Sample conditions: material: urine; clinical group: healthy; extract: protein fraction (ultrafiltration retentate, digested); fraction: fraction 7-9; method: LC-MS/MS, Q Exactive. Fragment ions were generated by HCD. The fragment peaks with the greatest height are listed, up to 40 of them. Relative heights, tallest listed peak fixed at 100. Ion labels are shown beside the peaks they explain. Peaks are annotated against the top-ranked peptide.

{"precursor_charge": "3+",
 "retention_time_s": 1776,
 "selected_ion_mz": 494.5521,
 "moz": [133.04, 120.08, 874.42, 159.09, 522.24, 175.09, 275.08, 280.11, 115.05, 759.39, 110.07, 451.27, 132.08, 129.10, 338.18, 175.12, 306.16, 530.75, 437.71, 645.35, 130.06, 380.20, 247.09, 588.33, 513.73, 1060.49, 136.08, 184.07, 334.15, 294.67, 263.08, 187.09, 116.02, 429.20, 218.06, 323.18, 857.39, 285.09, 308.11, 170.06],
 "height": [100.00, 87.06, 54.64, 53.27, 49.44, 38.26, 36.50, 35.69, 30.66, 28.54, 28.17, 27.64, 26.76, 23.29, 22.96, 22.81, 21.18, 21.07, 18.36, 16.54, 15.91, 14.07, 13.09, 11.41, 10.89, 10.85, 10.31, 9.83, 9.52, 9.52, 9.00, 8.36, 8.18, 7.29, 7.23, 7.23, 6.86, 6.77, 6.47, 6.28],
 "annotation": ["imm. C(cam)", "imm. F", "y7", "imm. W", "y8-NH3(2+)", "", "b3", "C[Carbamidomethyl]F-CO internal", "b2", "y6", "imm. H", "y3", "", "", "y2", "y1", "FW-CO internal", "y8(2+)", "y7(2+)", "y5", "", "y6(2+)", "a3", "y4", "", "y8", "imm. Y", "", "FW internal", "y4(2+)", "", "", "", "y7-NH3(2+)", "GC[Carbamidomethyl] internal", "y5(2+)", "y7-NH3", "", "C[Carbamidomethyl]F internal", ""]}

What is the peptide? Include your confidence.
GGC[Carbamidomethyl]FWDNGHLYR
Match probability: 0.99

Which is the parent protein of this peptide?
Phosphoinositide-3-kinase-interacting protein 1 (PIK3IP1, Q96FE7), residues 23 to 34.